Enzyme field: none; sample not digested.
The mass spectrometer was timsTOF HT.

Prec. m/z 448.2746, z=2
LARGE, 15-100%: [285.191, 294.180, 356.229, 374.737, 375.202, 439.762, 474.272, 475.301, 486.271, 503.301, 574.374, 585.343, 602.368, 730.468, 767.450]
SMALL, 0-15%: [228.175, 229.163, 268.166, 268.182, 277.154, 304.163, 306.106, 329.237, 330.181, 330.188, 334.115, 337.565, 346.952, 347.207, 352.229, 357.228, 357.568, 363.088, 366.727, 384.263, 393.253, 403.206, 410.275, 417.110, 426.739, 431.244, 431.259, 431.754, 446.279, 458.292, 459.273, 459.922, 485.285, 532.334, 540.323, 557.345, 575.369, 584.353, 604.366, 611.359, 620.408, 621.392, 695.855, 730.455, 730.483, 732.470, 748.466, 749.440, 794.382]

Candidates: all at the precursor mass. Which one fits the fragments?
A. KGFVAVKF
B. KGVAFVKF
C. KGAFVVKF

The answer is B. Matching b and y ions: 6 for A, 10 for B and 6 for C.

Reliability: firm, 99%
Ions assigned:
mz,ion
294.180,y2
393.253,y3
540.323,y4
611.359,y5
767.450,y7
285.191,b3
356.229,b4
503.301,b5
602.368,b6
730.455,b7
277.154,y2-NH3
347.207,y6-NH3++
268.166,b3-NH3
485.285,b5-H2O
486.271,b5-NH3
584.353,b6-H2O
585.343,b6-NH3
357.228,b7-NH3++
475.301,a5
574.374,a6
439.762,precursor-NH3++
375.202,internal GVAF
446.279,internal AFVK